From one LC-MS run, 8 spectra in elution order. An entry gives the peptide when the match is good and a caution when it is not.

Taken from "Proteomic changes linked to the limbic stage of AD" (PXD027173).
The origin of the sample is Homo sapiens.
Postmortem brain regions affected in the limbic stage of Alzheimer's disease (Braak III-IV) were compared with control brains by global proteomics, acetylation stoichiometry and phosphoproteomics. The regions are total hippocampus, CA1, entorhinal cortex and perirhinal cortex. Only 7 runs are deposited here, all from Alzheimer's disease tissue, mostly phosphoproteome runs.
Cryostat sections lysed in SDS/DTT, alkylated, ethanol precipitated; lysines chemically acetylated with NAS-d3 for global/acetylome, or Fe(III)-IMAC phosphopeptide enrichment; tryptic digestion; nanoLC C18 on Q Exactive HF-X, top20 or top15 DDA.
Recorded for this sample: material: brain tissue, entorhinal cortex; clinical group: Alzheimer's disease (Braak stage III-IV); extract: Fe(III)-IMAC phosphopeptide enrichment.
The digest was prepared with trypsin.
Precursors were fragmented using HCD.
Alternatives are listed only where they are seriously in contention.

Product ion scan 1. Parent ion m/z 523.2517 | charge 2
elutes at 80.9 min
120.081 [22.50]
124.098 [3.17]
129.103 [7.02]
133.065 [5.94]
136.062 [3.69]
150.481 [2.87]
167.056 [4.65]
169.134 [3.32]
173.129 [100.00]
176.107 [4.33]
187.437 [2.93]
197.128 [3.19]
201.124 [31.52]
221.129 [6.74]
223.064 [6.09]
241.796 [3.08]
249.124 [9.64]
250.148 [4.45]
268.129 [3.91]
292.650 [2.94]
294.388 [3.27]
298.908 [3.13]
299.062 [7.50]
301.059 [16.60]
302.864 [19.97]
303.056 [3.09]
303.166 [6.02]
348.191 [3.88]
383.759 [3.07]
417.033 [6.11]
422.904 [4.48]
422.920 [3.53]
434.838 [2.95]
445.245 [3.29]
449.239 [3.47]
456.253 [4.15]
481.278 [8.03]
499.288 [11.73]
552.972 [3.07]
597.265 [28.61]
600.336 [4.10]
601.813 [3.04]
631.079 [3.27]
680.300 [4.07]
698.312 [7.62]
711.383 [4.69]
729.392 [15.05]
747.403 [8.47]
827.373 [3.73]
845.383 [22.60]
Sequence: SIFTPVSS[Phospho]K - 65% or SIFTPVS[Phospho]SK - 35%
The peaks do not settle the modification site.
Fragment assignments under the best match: 597.265 [y5] | 698.312 [y6] | 845.383 [y7] | 201.124 [b2] | 348.191 [b3] | 449.239 [b4] | 129.103 [y1-H2O] | 303.166 [y3-H3PO4] | 499.288 [y5-H3PO4] | 250.148 [y5-H3PO4^2] | 600.336 [y6-H3PO4] | 680.300 [y6-H2O] | 747.403 [y7-H3PO4] | 827.373 [y7-H2O] | 173.129 [a2] | 169.134 [PV-CO internal] | 197.128 [PV internal] | 221.129 [FT-CO internal] | 249.124 [FT internal] | 445.245 [FTPV internal] | 120.081 [imm. F]

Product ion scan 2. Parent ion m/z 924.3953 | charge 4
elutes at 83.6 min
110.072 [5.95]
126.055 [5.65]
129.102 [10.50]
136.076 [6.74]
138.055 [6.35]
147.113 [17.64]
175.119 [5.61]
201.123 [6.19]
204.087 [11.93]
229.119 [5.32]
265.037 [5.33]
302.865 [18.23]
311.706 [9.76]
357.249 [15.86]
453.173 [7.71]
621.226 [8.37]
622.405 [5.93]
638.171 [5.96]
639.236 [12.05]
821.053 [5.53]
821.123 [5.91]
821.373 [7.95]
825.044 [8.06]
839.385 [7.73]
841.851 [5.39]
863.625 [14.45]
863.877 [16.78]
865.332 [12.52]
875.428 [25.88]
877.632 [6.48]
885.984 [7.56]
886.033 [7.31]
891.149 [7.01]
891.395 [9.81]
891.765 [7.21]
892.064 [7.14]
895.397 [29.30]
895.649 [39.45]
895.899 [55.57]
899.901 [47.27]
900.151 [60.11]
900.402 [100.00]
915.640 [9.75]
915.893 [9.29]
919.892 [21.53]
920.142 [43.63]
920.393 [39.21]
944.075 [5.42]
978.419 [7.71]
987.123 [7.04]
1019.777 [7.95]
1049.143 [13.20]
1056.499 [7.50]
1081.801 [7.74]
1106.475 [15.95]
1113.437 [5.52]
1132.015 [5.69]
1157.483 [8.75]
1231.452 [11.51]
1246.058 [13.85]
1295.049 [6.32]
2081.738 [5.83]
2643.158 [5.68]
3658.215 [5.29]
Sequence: EDAHADPEIQPMKEDDGTFGEYS[Phospho]DAEDHKPLK - 55% or EDAHADPEIQPMKEDDGT[Phospho]FGEYSDAEDHKPLK - 30% or other - 15%
The peaks do not settle the modification site.
Fragment assignments under the best match: 147.113 [y1] | 357.249 [y3] | 622.405 [y5] | 311.706 [y5^2] | 1295.049 [y22^2] | 944.075 [y24^3] | 453.173 [b4] | 639.236 [b6] | 865.332 [b8] | 978.419 [b9] | 1106.475 [b10] | 1113.437 [b29^3] | 129.102 [y1-H2O] | 1132.015 [y20-H3PO4^2] | 1246.058 [y22-H3PO4^2] | 621.226 [b6-H2O] | 899.901 [precursor-H3PO4^4] | 919.892 [precursor-H2O^4] | 920.142 [precursor-NH3^4] | 110.072 [imm. H] | 136.076 [imm. Y] | 900.151 [precursor-H3PO4^4 isotope] | 900.402 [precursor-H3PO4^4 2nd isotope] | 920.393 [precursor-NH3^4 isotope]

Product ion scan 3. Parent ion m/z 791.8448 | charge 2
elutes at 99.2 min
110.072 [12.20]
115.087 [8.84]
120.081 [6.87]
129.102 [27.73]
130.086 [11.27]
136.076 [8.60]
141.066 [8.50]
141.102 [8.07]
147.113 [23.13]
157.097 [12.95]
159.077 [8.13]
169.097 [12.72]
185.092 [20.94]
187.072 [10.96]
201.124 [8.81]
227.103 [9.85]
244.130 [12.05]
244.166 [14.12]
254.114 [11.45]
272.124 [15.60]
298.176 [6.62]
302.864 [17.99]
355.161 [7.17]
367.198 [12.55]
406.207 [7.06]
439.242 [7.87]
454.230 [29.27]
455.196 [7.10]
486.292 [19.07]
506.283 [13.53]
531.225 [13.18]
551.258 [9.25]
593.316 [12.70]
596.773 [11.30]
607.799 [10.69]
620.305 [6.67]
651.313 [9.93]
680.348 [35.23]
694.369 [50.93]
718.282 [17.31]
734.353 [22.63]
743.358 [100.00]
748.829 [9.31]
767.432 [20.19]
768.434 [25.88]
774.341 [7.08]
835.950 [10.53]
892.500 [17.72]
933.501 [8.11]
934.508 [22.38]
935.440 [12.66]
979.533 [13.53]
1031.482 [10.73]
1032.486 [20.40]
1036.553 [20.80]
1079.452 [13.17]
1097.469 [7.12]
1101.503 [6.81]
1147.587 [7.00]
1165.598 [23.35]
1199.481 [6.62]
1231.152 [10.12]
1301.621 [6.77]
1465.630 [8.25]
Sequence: SPSLS[Phospho]PS[Phospho]PPSPLEK - 85% or other - 15%
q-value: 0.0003
Fragment assignments: 147.113 [y1] | 486.292 [y4] | 767.432 [y7] | 1031.482 [y9] | 185.092 [b2] | 272.124 [b3] | 129.102 [y1-H2O] | 130.086 [y1-NH3] | 933.501 [y9-H3PO4] | 254.114 [b3-H2O] | 367.198 [b4-H2O] | 454.230 [b5-H3PO4] | 718.282 [b7-H3PO4] | 157.097 [a2] | 244.130 [a3] | 298.176 [PSL internal]

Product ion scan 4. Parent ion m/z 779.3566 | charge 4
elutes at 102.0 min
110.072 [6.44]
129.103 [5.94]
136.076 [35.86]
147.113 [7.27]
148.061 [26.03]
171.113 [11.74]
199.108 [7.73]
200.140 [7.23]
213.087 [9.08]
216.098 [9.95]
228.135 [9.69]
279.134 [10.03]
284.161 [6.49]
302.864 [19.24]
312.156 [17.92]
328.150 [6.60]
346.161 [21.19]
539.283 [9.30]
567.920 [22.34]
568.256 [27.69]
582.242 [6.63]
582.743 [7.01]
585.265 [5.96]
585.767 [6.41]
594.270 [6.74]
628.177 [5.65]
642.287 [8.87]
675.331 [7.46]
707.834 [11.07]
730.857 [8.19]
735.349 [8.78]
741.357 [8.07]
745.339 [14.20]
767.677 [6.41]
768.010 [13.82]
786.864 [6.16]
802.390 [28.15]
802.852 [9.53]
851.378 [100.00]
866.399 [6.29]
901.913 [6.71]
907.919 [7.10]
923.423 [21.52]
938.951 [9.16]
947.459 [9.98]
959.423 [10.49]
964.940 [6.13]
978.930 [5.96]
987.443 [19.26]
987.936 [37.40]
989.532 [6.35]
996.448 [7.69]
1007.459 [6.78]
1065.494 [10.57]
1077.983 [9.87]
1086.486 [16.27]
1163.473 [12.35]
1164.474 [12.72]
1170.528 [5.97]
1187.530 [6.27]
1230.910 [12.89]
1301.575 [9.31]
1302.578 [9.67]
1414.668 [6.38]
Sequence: NLLHADSNGYTNLPDVVQPSHS[Phospho]PTENSK - 70% or NLLHADSNGYTNLPDVVQPS[Phospho]HSPTENSK - 15% or other - 15%
The peaks do not settle the modification site.
Fragment assignments under the best match: 147.113 [y1] | 675.331 [y6] | 1163.473 [y10] | 582.242 [y10^2] | 745.339 [y13^2] | 802.852 [y14^2] | 851.378 [y15^2] | 567.920 [y15^3] | 907.919 [y16^2] | 964.940 [y17^2] | 228.135 [b2] | 129.103 [y1-H2O] | 1065.494 [y10-H3PO4] | 802.390 [y15-H3PO4^2] | 585.265 [b11-NH3^2] | 642.287 [b12-NH3^2] | 200.140 [a2] | 312.156 [PDV internal] | 328.150 [PTE internal] | 539.283 [PDVVQ internal] | 110.072 [imm. H] | 136.076 [imm. Y] | 568.256 [y15^3 isotope] | 582.743 [y10^2 isotope] | 585.767 [b11-NH3^2 isotope] | 1164.474 [y10 isotope]

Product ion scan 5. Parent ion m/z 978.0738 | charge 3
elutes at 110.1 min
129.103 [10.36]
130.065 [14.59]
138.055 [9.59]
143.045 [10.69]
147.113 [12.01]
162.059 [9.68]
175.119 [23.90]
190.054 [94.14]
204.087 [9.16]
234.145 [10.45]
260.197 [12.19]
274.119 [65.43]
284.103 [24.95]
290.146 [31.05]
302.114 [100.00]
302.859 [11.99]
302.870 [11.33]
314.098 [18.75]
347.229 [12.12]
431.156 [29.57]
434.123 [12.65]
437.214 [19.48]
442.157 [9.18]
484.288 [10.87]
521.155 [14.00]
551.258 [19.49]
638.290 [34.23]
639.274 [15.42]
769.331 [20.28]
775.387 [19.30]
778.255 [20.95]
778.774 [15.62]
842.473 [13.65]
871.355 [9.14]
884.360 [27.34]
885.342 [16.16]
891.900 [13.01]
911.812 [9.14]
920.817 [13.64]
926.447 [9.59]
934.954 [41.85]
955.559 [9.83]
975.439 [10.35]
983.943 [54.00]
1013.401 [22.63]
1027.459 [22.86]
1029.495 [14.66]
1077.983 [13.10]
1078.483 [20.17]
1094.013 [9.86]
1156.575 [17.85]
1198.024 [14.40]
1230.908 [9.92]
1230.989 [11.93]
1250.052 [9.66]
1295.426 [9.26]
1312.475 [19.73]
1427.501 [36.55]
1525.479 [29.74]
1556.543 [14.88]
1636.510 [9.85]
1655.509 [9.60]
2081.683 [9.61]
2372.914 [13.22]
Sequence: [Acetyl]-M[Oxidation]EDSQETSPSSNNSS[Phospho]EELSSALHLSK - 50% or [Acetyl]-M[Oxidation]EDSQETSPSSNNS[Phospho]SEELSSALHLSK - 30% or [Acetyl]-M[Oxidation]EDSQETSPSS[Phospho]NNSSEELSSALHLSK - 15%
The peaks do not settle the modification site.
Fragment assignments under the best match: 147.113 [y1] | 234.145 [y2] | 347.229 [y3] | 484.288 [y4] | 842.473 [y8] | 955.559 [y9] | 891.900 [y16^2] | 983.943 [y18^2] | 1027.459 [y19^2] | 1077.983 [y20^2] | 1250.052 [y23^2] | 190.054 [b1] | 434.123 [b3] | 521.155 [b4] | 778.255 [b6] | 129.103 [y1-H2O] | 934.954 [y18-H3PO4^2] | 1198.024 [y22-NH3^2] | 162.059 [a1] | 1078.483 [y20^2 isotope]

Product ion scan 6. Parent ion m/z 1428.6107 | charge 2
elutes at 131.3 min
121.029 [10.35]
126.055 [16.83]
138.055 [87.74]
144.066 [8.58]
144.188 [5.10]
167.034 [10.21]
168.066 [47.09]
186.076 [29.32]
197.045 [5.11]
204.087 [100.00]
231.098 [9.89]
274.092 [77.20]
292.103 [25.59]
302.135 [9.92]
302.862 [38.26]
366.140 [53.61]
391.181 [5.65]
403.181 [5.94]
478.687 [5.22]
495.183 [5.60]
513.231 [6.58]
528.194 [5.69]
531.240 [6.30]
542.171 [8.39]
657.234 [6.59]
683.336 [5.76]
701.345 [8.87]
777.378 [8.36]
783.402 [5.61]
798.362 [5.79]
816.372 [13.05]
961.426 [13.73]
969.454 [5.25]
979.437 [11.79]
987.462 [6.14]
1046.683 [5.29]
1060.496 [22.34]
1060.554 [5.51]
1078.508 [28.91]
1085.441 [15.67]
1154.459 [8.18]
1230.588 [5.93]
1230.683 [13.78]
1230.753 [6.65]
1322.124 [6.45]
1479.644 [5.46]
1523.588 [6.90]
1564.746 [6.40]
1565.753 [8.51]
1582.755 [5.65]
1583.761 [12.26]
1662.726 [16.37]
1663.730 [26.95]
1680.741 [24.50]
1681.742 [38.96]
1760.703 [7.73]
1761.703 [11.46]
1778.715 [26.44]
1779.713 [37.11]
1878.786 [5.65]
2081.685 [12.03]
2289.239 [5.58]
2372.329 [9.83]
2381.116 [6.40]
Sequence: TEATQGLDYVPSAGTIS[Phospho]PTSS[Phospho]LEEDK - 60% or TEATQGLDYVPSAGTIS[Phospho]PTS[Phospho]SLEEDK - 20% or other - 20%
The peaks do not settle the modification site.
Fragment assignments under the best match: 391.181 [y3] | 1085.441 [y9] | 1523.588 [y13] | 1778.715 [y16] | 231.098 [b2] | 302.135 [b3] | 403.181 [b4] | 531.240 [b5] | 701.345 [b7] | 816.372 [b8] | 979.437 [b9] | 1078.508 [b10] | 987.462 [y9-H3PO4] | 1154.459 [y10-H3PO4] | 1680.741 [y16-H3PO4] | 1760.703 [y16-H2O] | 513.231 [b5-H2O] | 683.336 [b7-H2O] | 798.362 [b8-H2O] | 961.426 [b9-H2O] | 1060.496 [b10-H2O] | 1681.742 [y16-H3PO4 isotope] | 1761.703 [y16-H2O isotope] | 1779.713 [y16 isotope]

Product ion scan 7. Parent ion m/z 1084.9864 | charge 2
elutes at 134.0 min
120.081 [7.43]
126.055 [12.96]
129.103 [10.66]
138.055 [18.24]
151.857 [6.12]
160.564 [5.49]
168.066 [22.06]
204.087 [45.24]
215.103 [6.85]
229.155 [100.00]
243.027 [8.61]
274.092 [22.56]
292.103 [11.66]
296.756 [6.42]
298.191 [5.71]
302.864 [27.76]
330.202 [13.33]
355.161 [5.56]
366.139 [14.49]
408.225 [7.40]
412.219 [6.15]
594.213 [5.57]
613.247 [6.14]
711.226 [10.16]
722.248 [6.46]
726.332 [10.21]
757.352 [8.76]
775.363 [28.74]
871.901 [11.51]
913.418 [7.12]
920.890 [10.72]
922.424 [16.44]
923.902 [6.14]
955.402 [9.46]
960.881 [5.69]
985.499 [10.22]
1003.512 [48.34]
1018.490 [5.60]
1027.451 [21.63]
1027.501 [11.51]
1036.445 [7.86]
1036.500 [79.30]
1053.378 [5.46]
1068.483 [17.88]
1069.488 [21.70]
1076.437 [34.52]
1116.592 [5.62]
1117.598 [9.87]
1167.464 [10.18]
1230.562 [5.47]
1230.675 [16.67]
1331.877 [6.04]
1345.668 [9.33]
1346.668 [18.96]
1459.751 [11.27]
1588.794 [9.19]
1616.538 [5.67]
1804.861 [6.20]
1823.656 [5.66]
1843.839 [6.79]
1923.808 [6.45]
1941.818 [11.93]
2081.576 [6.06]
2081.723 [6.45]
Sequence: T[Phospho]PSSEELGGDIPGKEFDTPL - 60% or TPSS[Phospho]EELGGDIPGKEFDTPL - 15% or TPS[Phospho]SEELGGDIPGKEFDTPL - 15%
The peaks do not settle the modification site.
Fragment assignments under the best match: 229.155 [y2] | 330.202 [y3] | 1003.512 [y9] | 1116.592 [y10] | 1345.668 [y13] | 711.226 [b6] | 1053.378 [b10] | 985.499 [y9-H2O] | 355.161 [b4-H3PO4] | 613.247 [b6-H3PO4] | 726.332 [b7-H3PO4] | 955.402 [b10-H3PO4] | 1068.483 [b11-H3PO4] | 1923.808 [b18-NH3] | 412.219 [PGKE internal] | 120.081 [imm. F] | 1069.488 [b11-H3PO4 isotope]

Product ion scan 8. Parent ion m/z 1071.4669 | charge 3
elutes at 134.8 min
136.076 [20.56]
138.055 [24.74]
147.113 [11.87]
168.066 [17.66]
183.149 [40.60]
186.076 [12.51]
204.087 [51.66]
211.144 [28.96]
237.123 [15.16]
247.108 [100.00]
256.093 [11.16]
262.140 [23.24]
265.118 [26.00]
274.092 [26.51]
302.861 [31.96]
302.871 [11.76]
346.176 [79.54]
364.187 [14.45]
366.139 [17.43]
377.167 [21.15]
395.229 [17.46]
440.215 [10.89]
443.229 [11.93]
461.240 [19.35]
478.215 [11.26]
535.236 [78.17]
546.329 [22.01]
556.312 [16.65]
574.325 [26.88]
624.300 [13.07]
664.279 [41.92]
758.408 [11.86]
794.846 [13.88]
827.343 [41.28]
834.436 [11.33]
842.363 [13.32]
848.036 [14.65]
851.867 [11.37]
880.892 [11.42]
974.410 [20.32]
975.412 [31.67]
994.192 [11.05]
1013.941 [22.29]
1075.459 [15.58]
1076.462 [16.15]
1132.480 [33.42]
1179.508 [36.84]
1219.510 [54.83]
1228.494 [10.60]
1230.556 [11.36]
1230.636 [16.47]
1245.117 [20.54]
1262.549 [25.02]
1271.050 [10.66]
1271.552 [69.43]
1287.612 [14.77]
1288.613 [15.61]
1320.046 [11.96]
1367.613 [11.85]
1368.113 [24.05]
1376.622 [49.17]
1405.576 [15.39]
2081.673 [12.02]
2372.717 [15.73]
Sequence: YTVPLPSPVQDSENLS[Phospho]GESGTFYEGTDDK - 85% or YTVPLPSPVQDS[Phospho]ENLSGESGTFYEGTDDK - 10%
The peaks do not settle the modification site.
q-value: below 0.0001
Fragment assignments under the best match: 147.113 [y1] | 262.140 [y2] | 377.167 [y3] | 478.215 [y4] | 535.236 [y5] | 664.279 [y6] | 827.343 [y7] | 974.410 [y8] | 1075.459 [y9] | 1132.480 [y10] | 1219.510 [y11] | 1405.576 [y13] | 1320.046 [y24^2] | 265.118 [b2] | 364.187 [b3] | 461.240 [b4] | 574.325 [b5] | 758.408 [b7] | 1271.050 [y24-H3PO4^2] | 247.108 [b2-H2O] | 346.176 [b3-H2O] | 443.229 [b4-H2O] | 556.312 [b5-H2O] | 237.123 [a2] | 546.329 [a5] | 183.149 [PL-CO internal] | 211.144 [PL internal] | 395.229 [PLPS internal] | 440.215 [PVQD internal] | 624.300 [PSPVQD internal] | 136.076 [imm. Y] | 1076.462 [y9 isotope]